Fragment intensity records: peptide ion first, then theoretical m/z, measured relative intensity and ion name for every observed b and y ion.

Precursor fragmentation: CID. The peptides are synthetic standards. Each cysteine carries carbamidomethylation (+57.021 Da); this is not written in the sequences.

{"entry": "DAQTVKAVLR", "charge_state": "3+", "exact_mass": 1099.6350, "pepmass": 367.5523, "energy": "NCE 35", "peaks": {"144.605": [1, "y2^2"],"175.119": [2, "y1"],"187.071": [11, "b2"],"194.139": [1, "y3^2"],"229.658": [1, "y4^2"],"288.203": [8, "y2"],"293.705": [7, "y5^2"],"315.130": [3, "b3"],"322.174": [4, "b6^2"],"343.240": [6, "y6^2"],"357.693": [5, "b7^2"],"387.271": [4, "y3"],"393.763": [28, "y7^2"],"407.227": [2, "b8^2"],"416.178": [1, "b4"],"457.793": [100, "y8^2"],"458.309": [100, "y4"],"463.769": [2, "b9^2"],"493.311": [3, "y9^2"],"515.246": [2, "b5"],"586.404": [1, "y5"],"643.341": [1, "b6"],"685.472": [1, "y6"],"714.378": [1, "b7"],"813.446": [1, "b8"]}}

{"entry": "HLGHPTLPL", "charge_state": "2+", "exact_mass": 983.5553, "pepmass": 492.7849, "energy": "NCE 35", "peaks": {"223.119": [2, "b4^2"],"229.155": [79, "y2"],"251.150": [6, "b2"],"271.645": [1, "b5^2"],"308.172": [1, "b3"],"322.169": [2, "b6^2"],"339.203": [1, "y6^2"],"342.239": [11, "y3"],"378.711": [7, "b7^2"],"427.238": [27, "b8^2"],"443.286": [1, "y4"],"445.231": [14, "b4"],"540.339": [12, "y5"],"542.283": [1, "b5"],"643.331": [8, "b6"],"677.398": [1, "y6"],"734.420": [7, "y7"],"756.415": [100, "b7"],"847.504": [2, "y8"],"853.468": [2, "b8"]}}

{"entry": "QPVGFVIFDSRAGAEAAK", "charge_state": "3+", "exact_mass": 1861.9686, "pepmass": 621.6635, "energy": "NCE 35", "peaks": {"218.150": [1, "y2"],"226.119": [1, "b2"],"245.137": [1, "y5^2"],"289.187": [3, "y3"],"309.166": [1, "y7^2"],"325.187": [1, "b3"],"382.208": [1, "b4"],"387.217": [1, "y8^2"],"418.230": [1, "y4"],"430.733": [60, "y9^2"],"488.246": [9, "y10^2"],"489.267": [2, "y5"],"529.277": [2, "b5"],"546.288": [12, "y6"],"561.781": [31, "y11^2"],"617.325": [3, "y7"],"618.323": [1, "y12^2"],"628.345": [1, "b6"],"659.351": [1, "b12^2"],"667.857": [100, "y13^2"],"687.862": [1, "b13^2"],"741.391": [9, "y14^2"],"741.429": [9, "b7"],"769.902": [26, "y15^2"],"773.426": [1, "y8"],"787.902": [1, "b15^2"],"819.436": [25, "y16^2"],"823.420": [1, "b16^2"],"858.939": [5, "b17^2"],"860.458": [3, "y9"],"867.962": [1, "y17^2"],"888.498": [1, "b8"],"975.485": [1, "y10"],"1003.525": [1, "b9"],"1090.557": [2, "b10"],"1122.554": [1, "y11"]}}

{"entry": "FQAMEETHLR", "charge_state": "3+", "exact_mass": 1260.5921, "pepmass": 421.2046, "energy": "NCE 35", "peaks": {"175.119": [3, "y1"],"213.135": [2, "y3^2"],"263.658": [4, "y4^2"],"276.134": [25, "b2"],"288.203": [2, "y2"],"328.180": [2, "y5^2"],"347.171": [3, "b3"],"392.701": [8, "y6^2"],"425.262": [1, "y3"],"458.221": [9, "y7^2"],"478.212": [1, "b4"],"487.705": [1, "b8^2"],"493.740": [100, "y8^2"],"526.310": [2, "y4"],"544.247": [1, "b9^2"],"557.769": [9, "y9^2"],"607.254": [1, "b5"],"655.352": [2, "y5"],"736.297": [1, "b6"],"784.395": [3, "y6"],"837.345": [1, "b7"],"915.435": [1, "y7"],"1114.531": [1, "y9"]}}

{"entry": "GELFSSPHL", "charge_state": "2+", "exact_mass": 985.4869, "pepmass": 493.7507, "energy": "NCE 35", "peaks": {"187.071": [26, "b2"],"227.126": [1, "y4^2"],"269.161": [5, "y2"],"300.155": [46, "b3"],"344.177": [1, "y6^2"],"366.214": [17, "y3"],"400.719": [69, "y7^2"],"428.203": [16, "b8^2"],"447.224": [53, "b4"],"453.246": [46, "y4"],"465.240": [3, "y8^2"],"534.256": [31, "b5"],"540.278": [100, "y5"],"621.288": [10, "b6"],"687.346": [95, "y6"],"800.430": [44, "y7"],"855.400": [2, "b8"]}}

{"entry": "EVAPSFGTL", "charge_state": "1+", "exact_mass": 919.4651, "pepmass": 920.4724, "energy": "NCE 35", "peaks": {"290.171": [1, "y3"],"300.155": [1, "b3"],"397.208": [1, "b4"],"437.239": [2, "y4"],"484.240": [1, "b5"],"524.271": [2, "y5"],"621.324": [100, "y6"],"631.309": [9, "b6"],"688.330": [5, "b7"],"692.361": [32, "y7"],"789.378": [21, "b8"],"791.430": [1, "y8"]}}

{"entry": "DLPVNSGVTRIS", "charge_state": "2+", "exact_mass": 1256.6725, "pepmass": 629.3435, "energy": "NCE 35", "peaks": {"219.134": [1, "y2"],"229.118": [1, "b2"],"326.171": [1, "b3"],"375.235": [2, "y3"],"417.227": [1, "y8^2"],"425.239": [2, "b4"],"476.283": [4, "y4"],"515.288": [100, "y10^2"],"520.280": [8, "b10^2"],"539.282": [2, "b5"],"571.830": [2, "y11^2"],"575.351": [1, "y5"],"576.822": [28, "b11^2"],"632.373": [1, "y6"],"683.336": [1, "b7"],"719.405": [6, "y7"],"782.404": [2, "b8"],"833.448": [6, "y8"],"883.452": [1, "b9"],"932.516": [1, "y9"],"1029.569": [6, "y10"],"1039.553": [4, "b10"],"1152.637": [1, "b11"]}}

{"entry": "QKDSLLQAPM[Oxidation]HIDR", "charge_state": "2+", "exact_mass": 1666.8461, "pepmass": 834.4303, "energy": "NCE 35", "peaks": {"257.161": [1, "b2"],"290.146": [5, "y2"],"372.188": [5, "b3"],"403.230": [5, "y3"],"407.227": [1, "b7^2"],"428.211": [1, "y7^2"],"459.220": [1, "b4"],"491.272": [1, "b9^2"],"492.240": [1, "y8^2"],"540.289": [10, "y4"],"564.790": [1, "b10^2"],"572.304": [3, "b5"],"605.324": [2, "y10^2"],"633.319": [2, "b11^2"],"648.840": [16, "y11^2"],"685.388": [7, "b6"],"687.324": [4, "y5"],"689.861": [1, "b12^2"],"706.354": [15, "y12^2"],"747.375": [2, "b13^2"],"770.401": [34, "y13^2"],"784.377": [100, "y6"],"813.446": [17, "b7"],"855.414": [57, "y7"],"884.484": [19, "b8"],"981.536": [1, "b9"],"983.473": [37, "y8"],"1096.557": [28, "y9"],"1128.572": [2, "b10"],"1209.641": [5, "y10"],"1265.631": [2, "b11"],"1296.673": [18, "y11"],"1378.715": [3, "b12"],"1411.700": [14, "y12"],"1493.742": [14, "b13"],"1539.795": [1, "y13"]}}

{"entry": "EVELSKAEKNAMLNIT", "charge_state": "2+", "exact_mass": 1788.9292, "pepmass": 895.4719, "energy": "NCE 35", "peaks": {"347.193": [1, "y3"],"358.161": [6, "b3"],"460.277": [5, "y4"],"471.245": [5, "b4"],"517.271": [1, "y9^2"],"552.790": [1, "y10^2"],"558.277": [9, "b5"],"591.317": [4, "y5"],"660.353": [2, "y12^2"],"662.354": [1, "y6"],"686.372": [4, "b6"],"716.895": [7, "y13^2"],"722.379": [14, "b13^2"],"757.409": [11, "b7"],"776.397": [3, "y7"],"779.401": [24, "b14^2"],"781.416": [5, "y14^2"],"830.951": [5, "y15^2"],"835.943": [77, "b15^2"],"886.452": [100, "b8"],"904.492": [4, "y8"],"1014.547": [11, "b9"],"1033.535": [7, "y9"],"1104.572": [12, "y10"],"1128.589": [5, "b10"],"1199.627": [12, "b11"],"1232.667": [3, "y11"],"1319.699": [6, "y12"],"1330.667": [18, "b12"],"1432.783": [1, "y13"],"1443.751": [18, "b13"],"1557.794": [1, "b14"],"1561.825": [1, "y14"]}}

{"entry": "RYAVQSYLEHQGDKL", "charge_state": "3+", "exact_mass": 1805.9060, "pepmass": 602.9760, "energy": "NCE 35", "peaks": {"188.116": [1, "y3^2"],"196.108": [1, "b3^2"],"245.642": [1, "b4^2"],"260.197": [5, "y2"],"280.656": [1, "y5^2"],"309.672": [3, "b5^2"],"320.172": [1, "b2"],"349.185": [8, "y6^2"],"353.188": [4, "b6^2"],"375.224": [2, "y3"],"391.209": [6, "b3"],"413.706": [2, "y7^2"],"432.245": [7, "y4"],"434.719": [2, "b7^2"],"470.248": [8, "y8^2"],"490.277": [22, "b4"],"491.261": [8, "b8^2"],"551.780": [5, "y9^2"],"555.783": [1, "b9^2"],"560.304": [11, "y5"],"595.296": [3, "y10^2"],"618.336": [16, "b5"],"624.312": [21, "b10^2"],"659.325": [2, "y11^2"],"688.341": [37, "b11^2"],"697.363": [20, "y6"],"705.368": [22, "b6"],"708.859": [2, "y12^2"],"716.852": [10, "b12^2"],"744.378": [1, "y13^2"],"774.365": [100, "b13^2"],"826.405": [24, "y7"],"838.413": [51, "b14^2"],"868.431": [26, "b7"],"939.489": [15, "y8"],"981.515": [9, "b8"],"1102.553": [3, "y9"],"1110.558": [15, "b9"],"1189.585": [3, "y10"],"1247.617": [2, "b10"],"1317.643": [1, "y11"],"1375.675": [1, "b11"],"1432.697": [1, "b12"]}}

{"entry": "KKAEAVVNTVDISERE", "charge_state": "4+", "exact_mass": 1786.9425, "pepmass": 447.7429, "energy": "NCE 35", "peaks": {"129.102": [1, "b2^2"],"148.060": [6, "y1"],"153.097": [1, "b4^3"],"176.776": [1, "b5^3"],"209.799": [1, "b6^3"],"217.106": [1, "y3^2"],"229.142": [5, "b4^2"],"242.822": [1, "b7^3"],"257.197": [1, "b2"],"260.622": [2, "y4^2"],"304.162": [2, "y2"],"314.195": [7, "b6^2"],"314.519": [7, "b9^3"],"317.164": [10, "y5^2"],"328.234": [1, "b3"],"347.541": [100, "b10^3"],"363.729": [2, "b7^2"],"374.677": [28, "y6^2"],"385.884": [11, "b11^3"],"420.751": [6, "b8^2"],"423.578": [20, "b12^3"],"424.211": [20, "y7^2"],"433.204": [16, "y3"],"452.589": [3, "b13^3"],"457.277": [2, "b4"],"471.274": [67, "b9^2"],"474.735": [1, "y8^2"],"495.603": [1, "b14^3"],"520.236": [65, "y4"],"520.809": [65, "b10^2"],"528.314": [22, "b5"],"531.757": [14, "y9^2"],"547.637": [19, "b15^3"],"578.322": [49, "b11^2"],"581.291": [19, "y10^2"],"627.382": [3, "b6"],"633.320": [10, "y5"],"634.864": [10, "b12^2"],"666.344": [1, "y12^2"],"678.380": [1, "b13^2"],"726.451": [1, "b7"],"742.901": [1, "b14^2"],"748.347": [87, "y6"],"766.384": [1, "y14^2"],"830.431": [1, "y15^2"],"840.494": [1, "b8"],"847.416": [1, "y7"],"941.541": [1, "b9"]}}